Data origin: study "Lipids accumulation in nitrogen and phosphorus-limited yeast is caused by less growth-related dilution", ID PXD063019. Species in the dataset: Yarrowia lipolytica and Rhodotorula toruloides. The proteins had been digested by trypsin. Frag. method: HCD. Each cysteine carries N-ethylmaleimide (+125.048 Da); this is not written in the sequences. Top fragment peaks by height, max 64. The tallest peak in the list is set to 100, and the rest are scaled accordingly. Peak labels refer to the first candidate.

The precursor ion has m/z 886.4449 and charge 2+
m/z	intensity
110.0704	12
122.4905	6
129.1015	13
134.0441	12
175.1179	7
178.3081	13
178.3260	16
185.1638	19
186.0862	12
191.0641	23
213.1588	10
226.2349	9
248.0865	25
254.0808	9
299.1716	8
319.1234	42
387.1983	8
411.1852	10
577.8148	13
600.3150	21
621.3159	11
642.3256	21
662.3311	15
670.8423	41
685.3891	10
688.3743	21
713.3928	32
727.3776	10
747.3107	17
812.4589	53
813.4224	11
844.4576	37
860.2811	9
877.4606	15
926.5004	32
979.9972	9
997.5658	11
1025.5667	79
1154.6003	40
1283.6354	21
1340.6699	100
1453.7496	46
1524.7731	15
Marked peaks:
134.04  y1 +D
191.06  y2 +G
248.09  y3 +G
319.12  y4 +A
747.31  y8
213.16  b2 +IV
600.32  b5 +YSH
713.39  b6 +L
812.46  b7 +V
926.50  b8 +N
1025.57  b9 +V
1154.60  b10 +E
577.81  b10 2+
1283.64  b11 +E
642.33  b11 2+
1340.67  b12 +G
670.84  b12 2+
1453.75  b13 +L
727.38  b13 2+
1524.77  b14 +A
662.33  b12-NH3 2+
185.16  a2
186.09  internal AGG
299.17  internal GLAG
110.07  immonium H
Proposed sequence: IVYSHLVNVEEGLAGGD
Reliability: 0.99
Lower-ranked matches: none
Modified residues: none
Error: -2.0 ppm
Bond coverage: 13 of 16
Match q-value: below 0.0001
Cleavage: one end was not made by the enzyme
Stretches of unproven order: I1-V2, Y3-H5